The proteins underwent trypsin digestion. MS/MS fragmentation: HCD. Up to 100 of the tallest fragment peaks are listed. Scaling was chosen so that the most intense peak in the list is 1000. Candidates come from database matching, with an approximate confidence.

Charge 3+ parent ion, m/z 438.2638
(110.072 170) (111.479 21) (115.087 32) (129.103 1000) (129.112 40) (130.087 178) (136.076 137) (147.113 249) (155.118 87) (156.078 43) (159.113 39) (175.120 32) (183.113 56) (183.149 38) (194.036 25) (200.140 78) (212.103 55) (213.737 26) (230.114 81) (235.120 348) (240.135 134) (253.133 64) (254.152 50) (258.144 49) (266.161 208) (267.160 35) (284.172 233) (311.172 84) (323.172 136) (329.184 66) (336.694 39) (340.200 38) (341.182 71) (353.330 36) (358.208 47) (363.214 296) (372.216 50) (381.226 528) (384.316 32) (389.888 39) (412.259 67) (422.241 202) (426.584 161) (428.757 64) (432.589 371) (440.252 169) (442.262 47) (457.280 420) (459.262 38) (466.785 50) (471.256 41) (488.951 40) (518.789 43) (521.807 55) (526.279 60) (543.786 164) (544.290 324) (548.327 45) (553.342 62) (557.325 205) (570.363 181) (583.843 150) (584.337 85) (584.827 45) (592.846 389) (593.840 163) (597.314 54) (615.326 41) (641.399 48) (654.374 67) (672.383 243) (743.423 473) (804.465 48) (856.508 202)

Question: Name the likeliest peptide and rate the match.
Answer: KAASVIAKYPHK (prob. 99%)

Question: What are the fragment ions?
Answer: 147.113 y1, 284.172 y2, 381.226 y3, 544.290 y4, 672.383 y5, 336.694 y5(2+), 743.423 y6, 372.216 y6(2+), 856.508 y7, 428.757 y7(2+), 521.807 y9(2+), 557.325 y10(2+), 592.846 y11(2+), 200.140 b2, 358.208 b4, 457.280 b5, 570.363 b6, 641.399 b7, 466.785 b9(2+), 583.843 b11(2+), 129.103 y1-H2O, 130.087 y1-NH3, 266.161 y2-H2O, 363.214 y3-H2O, 526.279 y4-H2O, 548.327 y10-H2O(2+), 584.337 y11-NH3(2+), 183.113 b2-NH3, 254.152 b3-NH3, 340.200 b4-H2O, 341.182 b4-NH3, 440.252 b5-NH3, 553.342 b6-NH3, 432.589 precursor-NH3(3+), 212.103 int AAS-H2O, 230.114 int AAS, 235.120 int PH, 240.135 int ASV-H2O, 258.144 int ASV, 329.184 int AASV, 110.072 H immonium, 136.076 Y immonium

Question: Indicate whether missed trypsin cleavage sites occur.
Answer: 2 missed: after K1 and K8.

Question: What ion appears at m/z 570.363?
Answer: m/z 570.363 is b6: the first 6 residues (KAASVI), charge 1+.

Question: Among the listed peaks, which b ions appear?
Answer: b2, b4, b5, b6, b7, b9 and b11.